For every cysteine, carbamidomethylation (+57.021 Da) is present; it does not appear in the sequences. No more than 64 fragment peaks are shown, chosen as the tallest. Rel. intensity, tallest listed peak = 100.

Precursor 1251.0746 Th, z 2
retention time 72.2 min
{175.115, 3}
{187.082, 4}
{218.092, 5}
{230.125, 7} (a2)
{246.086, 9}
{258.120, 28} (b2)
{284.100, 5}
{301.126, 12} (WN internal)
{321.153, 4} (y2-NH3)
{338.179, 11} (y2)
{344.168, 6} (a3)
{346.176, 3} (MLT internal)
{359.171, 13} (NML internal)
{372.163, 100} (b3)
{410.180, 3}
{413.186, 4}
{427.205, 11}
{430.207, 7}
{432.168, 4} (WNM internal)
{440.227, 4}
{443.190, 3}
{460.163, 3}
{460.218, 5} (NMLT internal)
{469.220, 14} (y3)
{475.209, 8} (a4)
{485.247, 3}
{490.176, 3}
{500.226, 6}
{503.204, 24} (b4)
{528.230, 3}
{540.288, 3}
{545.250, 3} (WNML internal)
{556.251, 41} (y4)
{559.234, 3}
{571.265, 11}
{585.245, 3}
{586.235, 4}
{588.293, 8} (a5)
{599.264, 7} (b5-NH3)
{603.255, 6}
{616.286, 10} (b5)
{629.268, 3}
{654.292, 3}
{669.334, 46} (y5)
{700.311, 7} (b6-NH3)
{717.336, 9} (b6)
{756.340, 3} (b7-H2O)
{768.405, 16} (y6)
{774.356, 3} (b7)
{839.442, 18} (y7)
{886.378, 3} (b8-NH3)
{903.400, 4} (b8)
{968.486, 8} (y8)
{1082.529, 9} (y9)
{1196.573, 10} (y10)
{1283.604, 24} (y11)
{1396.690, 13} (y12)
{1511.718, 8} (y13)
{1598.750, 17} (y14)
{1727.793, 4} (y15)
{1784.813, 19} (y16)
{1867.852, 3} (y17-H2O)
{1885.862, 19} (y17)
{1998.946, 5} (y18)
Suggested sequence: AWNMLTGESDLSNNEAVLSMYR
Certainty: 0.99
Formula: C106H165N29O37S2
Monoisotopic mass: 2500.1363 Da
Precursor error: -0.6 ppm
Bond coverage: 19 of 21
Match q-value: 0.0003
Species: Pseudomonas phage
Stretches of unproven order: A1-W2, Y21-R22

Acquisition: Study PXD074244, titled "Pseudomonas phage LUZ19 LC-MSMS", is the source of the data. The material is from Pseudomonas phage LUZ19. Enzyme used for proteolysis: trypsin. What were the spectra measured on? impact II.